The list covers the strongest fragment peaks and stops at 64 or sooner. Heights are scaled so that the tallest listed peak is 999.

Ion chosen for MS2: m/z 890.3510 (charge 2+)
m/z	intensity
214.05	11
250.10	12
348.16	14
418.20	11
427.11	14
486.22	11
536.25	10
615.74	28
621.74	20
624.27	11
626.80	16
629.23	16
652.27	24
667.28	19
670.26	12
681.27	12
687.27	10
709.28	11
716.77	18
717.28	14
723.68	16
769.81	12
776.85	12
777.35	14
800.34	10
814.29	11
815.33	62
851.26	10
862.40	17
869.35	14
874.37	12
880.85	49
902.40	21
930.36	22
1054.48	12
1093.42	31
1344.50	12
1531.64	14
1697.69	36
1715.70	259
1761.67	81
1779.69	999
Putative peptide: TM(+15.99)VSDHYDYSEC(+57.02)TR - high
PTMs: oxidation on M2 and carbamidomethylation on C12; Error: -0.1 ppm; Cleavages seen: 7 of 13; Protein: Complement component C7 (c7a, A0A8C9X028); Position in protein: 320-333; Observed mass: 1778.687 Da
What each peak is: b3 348.16; b5-CH4SO 486.22; y9++ 615.74; y5 652.27; b6 687.27; y11++ 716.77; y6 815.33; y7 930.36; y8 1093.42; b11 1344.50; precursor 1779.69

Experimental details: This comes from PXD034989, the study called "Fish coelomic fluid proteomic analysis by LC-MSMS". Enzyme: trypsin. For these measurements the instrument was timsTOF Pro.